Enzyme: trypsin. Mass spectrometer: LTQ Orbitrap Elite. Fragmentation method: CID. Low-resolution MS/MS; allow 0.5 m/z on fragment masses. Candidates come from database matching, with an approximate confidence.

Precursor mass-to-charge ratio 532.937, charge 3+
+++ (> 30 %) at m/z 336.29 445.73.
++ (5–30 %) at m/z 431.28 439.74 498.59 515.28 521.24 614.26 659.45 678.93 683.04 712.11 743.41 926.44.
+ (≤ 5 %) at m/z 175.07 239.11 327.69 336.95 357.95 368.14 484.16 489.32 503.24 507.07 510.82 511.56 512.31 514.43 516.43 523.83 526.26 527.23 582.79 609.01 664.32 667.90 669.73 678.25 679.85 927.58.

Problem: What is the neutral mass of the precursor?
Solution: Mass (neutral) 1595.789 Da, computed as (m/z − 1.00728) × 3.

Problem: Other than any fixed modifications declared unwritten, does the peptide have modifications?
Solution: None.

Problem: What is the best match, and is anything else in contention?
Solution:
  FDTGRGYEPAATRR 0.99

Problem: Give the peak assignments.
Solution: {"175.07": "y(1)", "510.82": "y(9)++", "667.90": "y(12)++", "445.73": "y(12)+++", "926.44": "b(8)", "512.31": "b(9)++", "336.29": "a(3) or y(6)++", "927.58": "b(8) iso1"}